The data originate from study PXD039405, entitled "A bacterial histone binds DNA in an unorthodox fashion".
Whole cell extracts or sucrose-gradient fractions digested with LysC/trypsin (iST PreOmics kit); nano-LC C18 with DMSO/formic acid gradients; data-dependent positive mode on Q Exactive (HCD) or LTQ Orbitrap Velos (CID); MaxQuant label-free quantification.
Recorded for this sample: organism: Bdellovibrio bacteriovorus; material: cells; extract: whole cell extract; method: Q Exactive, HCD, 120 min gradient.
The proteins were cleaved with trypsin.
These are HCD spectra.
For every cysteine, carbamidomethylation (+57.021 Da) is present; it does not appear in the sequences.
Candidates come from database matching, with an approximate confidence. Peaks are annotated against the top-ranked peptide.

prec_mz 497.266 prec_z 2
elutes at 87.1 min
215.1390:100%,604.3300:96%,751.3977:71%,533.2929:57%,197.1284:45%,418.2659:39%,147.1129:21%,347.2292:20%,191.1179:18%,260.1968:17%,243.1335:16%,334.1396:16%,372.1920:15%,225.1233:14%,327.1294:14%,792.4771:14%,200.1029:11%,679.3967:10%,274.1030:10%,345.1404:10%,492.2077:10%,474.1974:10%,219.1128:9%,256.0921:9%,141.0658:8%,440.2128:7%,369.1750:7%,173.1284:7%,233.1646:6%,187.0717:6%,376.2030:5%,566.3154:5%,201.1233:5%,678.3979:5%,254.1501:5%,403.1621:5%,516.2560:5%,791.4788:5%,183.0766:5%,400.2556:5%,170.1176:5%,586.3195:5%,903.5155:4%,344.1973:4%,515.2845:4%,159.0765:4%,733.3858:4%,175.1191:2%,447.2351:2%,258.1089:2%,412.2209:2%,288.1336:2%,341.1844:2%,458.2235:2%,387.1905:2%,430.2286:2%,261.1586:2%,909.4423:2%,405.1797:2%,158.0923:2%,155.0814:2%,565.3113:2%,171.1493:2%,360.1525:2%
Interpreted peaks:
141.07: internal AS-H2O
147.11: y1+
159.08: internal AS
187.07: internal AD
191.12: internal FA-CO
201.12: y4-NH3++
215.14: a2+
219.11: internal FA
225.12: b2-H2O+
233.16: internal LF-CO
243.13: b2+
256.09: internal DAS-H2O
258.11: internal ADA
260.20: y2+
261.16: internal LF
274.10: internal DAS
334.14: internal FAD
345.14: internal ADAS
347.23: y3+
372.19: b3-H2O+
376.20: y7++
387.19: internal DASI
400.26: y4-H2O+
405.18: internal FADA
418.27: y4+
515.28: y5-H2O+
533.29: y5+
586.32: y6-H2O+
604.33: y6+
733.39: y7-H2O+
751.40: y7+
Shortlist:
  ELFADASIK, 99%
Modifications: none
Calculated mass: 992.5179 Da
Bond coverage: 7 of 8
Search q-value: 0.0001
Species: Bdellovibrio bacteriovorus
Observed mass: 992.517 Da
Residues the ladder does not order: E1-L2